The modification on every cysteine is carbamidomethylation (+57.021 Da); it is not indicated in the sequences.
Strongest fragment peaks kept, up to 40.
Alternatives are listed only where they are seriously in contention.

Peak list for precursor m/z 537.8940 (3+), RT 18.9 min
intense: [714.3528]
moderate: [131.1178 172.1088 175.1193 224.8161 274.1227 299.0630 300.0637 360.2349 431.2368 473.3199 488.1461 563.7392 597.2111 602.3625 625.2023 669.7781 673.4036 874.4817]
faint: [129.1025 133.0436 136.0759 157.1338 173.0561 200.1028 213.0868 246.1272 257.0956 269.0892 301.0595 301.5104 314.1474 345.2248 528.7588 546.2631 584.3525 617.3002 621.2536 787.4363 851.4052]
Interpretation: ICPDCDHPADGAGAR [0.99]
Precursor error: +2.2 ppm; Bonds covered: 9 of 14; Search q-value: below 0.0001; Neutral mass: 1610.660 Da; Residues whose order the peaks leave open: I1-C2, C5-D6, G11-A14
Fragment annotation: Imm-C(cam) = 133.0436, y1 = 175.1193, AGA internal = 200.1028, a2 = 246.1272, b2 = 274.1227, y5 = 431.2368, PDCD internal = 488.1461, y6 = 546.2631, y11^2 = 563.7392, y7 = 617.3002, y12^2 = 621.2536, PDCDH internal = 625.2023, y13^2 = 669.7781, y8 = 714.3528, y9 = 851.4052

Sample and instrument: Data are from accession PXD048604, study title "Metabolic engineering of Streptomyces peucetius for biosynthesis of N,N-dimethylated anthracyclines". Taxon: Streptomyces peucetius subsp. caesius. The proteins underwent trypsin digestion. MS instrument: Q Exactive HF | fragmentation: HCD.